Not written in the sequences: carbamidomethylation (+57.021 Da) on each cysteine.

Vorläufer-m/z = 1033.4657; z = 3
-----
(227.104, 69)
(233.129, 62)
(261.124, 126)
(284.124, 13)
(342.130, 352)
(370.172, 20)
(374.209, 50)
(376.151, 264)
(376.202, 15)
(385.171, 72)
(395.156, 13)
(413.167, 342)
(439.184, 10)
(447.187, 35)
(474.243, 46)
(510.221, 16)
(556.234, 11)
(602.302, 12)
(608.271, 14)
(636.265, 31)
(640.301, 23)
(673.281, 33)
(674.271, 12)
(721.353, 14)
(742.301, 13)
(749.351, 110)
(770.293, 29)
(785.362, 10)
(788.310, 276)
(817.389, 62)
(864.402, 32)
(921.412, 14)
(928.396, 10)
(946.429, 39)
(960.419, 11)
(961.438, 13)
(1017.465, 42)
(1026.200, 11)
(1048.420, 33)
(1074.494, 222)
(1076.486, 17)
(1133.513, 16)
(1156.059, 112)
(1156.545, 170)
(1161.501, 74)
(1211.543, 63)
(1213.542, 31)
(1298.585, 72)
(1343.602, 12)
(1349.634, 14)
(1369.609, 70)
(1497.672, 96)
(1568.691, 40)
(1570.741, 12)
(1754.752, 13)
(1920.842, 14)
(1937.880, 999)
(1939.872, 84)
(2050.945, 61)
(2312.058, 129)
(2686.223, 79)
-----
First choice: PEDAPYDPYIPSGQAGAASHGAESQQGGNAR (99%)
PTMs: none
Formula: C130H192N40O49
Theoretical neutral mass: 3097.3762 Da
Explained intensity: 86%
Protein match: V-SNARE coiled-coil homology domain-containing protein (BJF96_g5274, A0A2J8EBK2)
Residues: 2-32
Protein's organism: Verticillium dahliae
Measured neutral mass: 3097.375 Da
Order not shown by the fragments: P1-E2, P8-Y9, P11-Q14, G16-A17, S24-Q25, G27-R31
Annotated peaks:
227.104 → b2
233.129 → internal-PY-CO
261.124 → internal-PY
284.124 → internal-DAP
342.130 → b3
370.172 → internal-PSGQ
374.209 → internal-PYI
376.151 → internal-PYD
385.171 → a4
395.156 → b4-H2O
413.167 → b4
447.187 → internal-DAPY
474.243 → y5
510.221 → b5
602.302 → y6
636.265 → internal-PYDPY
673.281 → b6
749.351 → y16²⁺
770.293 → b7-H2O
788.310 → b7
817.389 → y8
946.429 → y9
1017.465 → y10
1048.420 → b9
1074.494 → y11
1133.513 → a10
1156.059 → y24²⁺
1161.501 → b10
1211.543 → y12
1213.542 → y25²⁺
1298.585 → y13
1343.602 → y27²⁺
1369.609 → y14
1497.672 → y16
1568.691 → y17
1920.842 → y21-NH3
1937.880 → y21
2050.945 → y22
2686.223 → y27

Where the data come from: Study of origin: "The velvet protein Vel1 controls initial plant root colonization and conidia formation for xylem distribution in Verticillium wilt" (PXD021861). The biological material was derived from Verticillium dahliae JR2. Sample details: strain: JR2; material: mycelium; medium: potato dextrose medium; time: 72 h growth; extract: GFP-Trap affinity pull-down. Peptides were generated by digestion with trypsin. Acquisition was done on Q Exactive HF. Fragment peaks have been charge-reduced to 1+ wherever their charge could be determined.